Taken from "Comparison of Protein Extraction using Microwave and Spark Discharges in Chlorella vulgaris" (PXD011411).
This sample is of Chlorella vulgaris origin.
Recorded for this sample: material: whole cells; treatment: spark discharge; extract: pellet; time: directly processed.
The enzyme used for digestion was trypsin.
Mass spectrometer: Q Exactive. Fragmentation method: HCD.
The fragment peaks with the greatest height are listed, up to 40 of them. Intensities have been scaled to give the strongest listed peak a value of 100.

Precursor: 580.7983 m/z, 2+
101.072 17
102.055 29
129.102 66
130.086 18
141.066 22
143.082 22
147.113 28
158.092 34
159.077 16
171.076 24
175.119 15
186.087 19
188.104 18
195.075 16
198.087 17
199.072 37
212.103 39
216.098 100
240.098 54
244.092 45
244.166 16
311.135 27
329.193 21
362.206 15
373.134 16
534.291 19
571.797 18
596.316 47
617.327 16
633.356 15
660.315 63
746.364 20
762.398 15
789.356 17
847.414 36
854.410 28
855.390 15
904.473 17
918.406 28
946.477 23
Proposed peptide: (cam)-QAAAEVTASQK
P(correct): 75%
Measured neutral mass: 1159.582 Da
Ions assigned:
101.072 17 Q immonium
102.055 29 E immonium
129.102 66 y1-H2O
130.086 18 y1-NH3
141.066 22 unassigned
143.082 22 unassigned
147.113 28 y1
158.092 34 a1
159.077 16 unassigned
171.076 24 unassigned
175.119 15 unassigned
186.087 19 b1
188.104 18 unassigned
195.075 16 unassigned
198.087 17 unassigned
199.072 37 unassigned
212.103 39 unassigned
216.098 100 unassigned
240.098 54 b2-NH3
244.092 45 unassigned
244.166 16 unassigned
311.135 27 b3-NH3
329.193 21 unassigned
362.206 15 y3
373.134 16 unassigned
534.291 19 y5
571.797 18 parent-H2O++
596.316 47 unassigned
617.327 16 unassigned
633.356 15 y6
660.315 63 unassigned
746.364 20 unassigned
762.398 15 y7
789.356 17 unassigned
847.414 36 unassigned
854.410 28 unassigned
855.390 15 unassigned
904.473 17 y9
918.406 28 unassigned
946.477 23 unassigned